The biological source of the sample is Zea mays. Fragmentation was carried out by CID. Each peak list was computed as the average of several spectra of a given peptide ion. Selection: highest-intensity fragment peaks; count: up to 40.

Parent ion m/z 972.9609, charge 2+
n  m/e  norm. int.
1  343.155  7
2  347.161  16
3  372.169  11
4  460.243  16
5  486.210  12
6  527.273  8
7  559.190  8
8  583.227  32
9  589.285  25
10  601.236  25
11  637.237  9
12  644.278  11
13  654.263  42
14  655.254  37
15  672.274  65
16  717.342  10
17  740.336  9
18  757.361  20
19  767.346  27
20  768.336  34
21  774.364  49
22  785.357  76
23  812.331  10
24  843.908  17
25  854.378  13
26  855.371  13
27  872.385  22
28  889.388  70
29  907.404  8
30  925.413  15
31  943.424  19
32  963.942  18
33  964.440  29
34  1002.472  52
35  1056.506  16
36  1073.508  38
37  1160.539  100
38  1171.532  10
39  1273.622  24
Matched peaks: {"347.161": "y3 +DGR", "460.243": "y4 +L", "589.285": "y5 +E", "717.342": "y6 +Q", "774.364": "y7 +G", "889.388": "y8 +D", "1002.472": "y9 +L", "1073.508": "y10 +A", "1160.539": "y11 +S", "1273.622": "y12 +I", "843.908": "y16^2", "372.169": "b3 +EEL", "486.210": "b4 +N", "601.236": "b5 +D", "672.274": "b6 +A", "785.357": "b7 +I", "872.385": "b8 +S", "943.424": "b9 +A", "1056.506": "b10 +L", "1171.532": "b11 +D", "583.227": "b5-H2O", "654.263": "b6-H2O", "655.254": "b6-NH3", "767.346": "b7-H2O", "768.336": "b7-NH3", "854.378": "b8-H2O", "925.413": "b9-H2O", "644.278": "a6", "757.361": "a7", "963.942": "prec-H2O^2", "964.440": "prec-NH3^2", "343.155": "LND internal", "855.371": "b8-H2O 13C"}
Top hit: EELNDAISALDGQELDGR [99%]
Chemical formula: C79H129N23O34
Calculated mass: 1943.9072 Da
Share of listed intensity explained: 95%